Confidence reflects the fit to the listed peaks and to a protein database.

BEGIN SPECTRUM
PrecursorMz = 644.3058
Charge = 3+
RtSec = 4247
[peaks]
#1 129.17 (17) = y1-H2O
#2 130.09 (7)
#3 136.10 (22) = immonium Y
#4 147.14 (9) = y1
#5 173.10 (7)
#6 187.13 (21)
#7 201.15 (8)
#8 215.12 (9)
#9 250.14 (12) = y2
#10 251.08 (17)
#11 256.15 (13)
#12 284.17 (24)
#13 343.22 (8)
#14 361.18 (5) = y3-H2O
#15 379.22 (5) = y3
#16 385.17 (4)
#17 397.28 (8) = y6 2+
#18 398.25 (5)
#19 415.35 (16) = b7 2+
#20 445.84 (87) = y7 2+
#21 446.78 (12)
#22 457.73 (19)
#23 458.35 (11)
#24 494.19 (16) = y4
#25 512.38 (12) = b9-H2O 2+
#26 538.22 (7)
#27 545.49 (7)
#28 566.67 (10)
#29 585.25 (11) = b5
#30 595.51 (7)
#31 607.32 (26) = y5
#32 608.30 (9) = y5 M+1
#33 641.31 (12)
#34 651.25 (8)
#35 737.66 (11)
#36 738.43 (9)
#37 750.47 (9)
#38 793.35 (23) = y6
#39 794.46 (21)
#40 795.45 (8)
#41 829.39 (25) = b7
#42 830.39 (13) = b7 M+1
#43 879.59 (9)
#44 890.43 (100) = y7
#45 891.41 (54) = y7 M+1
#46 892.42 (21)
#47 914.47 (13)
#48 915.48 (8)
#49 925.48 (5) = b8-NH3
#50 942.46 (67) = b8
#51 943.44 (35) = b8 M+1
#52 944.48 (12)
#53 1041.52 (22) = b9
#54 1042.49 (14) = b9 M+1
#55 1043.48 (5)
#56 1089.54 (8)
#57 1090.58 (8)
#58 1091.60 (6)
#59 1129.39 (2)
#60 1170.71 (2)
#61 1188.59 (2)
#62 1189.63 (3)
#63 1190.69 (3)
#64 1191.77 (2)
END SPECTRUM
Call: YQGHVEDLVPWIDECK [0.99]
Modifications: none | Calculated monoisotopic mass: 1929.8931 Da | Mass error: +1.3 ppm | Bond coverage: 10 of 15 | Protein match: Microtubule-actin cross-linking factor 1, isoforms 1/2/3/4 (Macf1, Q9QXZ0) | Position in protein: 4872-4887 | Order not shown by the fragments: Y1-V5, E6-D7

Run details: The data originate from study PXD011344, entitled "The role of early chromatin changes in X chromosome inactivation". Source species: Mus musculus. Recorded for this sample: strain: TX1072 female embryonic stem cell line or derived clone; material: embryonic stem cell nuclear extract; extract: anti-FLAG immunoprecipitation, on-bead digest. The enzyme used for digestion was trypsin. Fragment spectra were generated by HCD and measured on Orbitrap Fusion. Fragment m/z values are accurate only to about 0.5.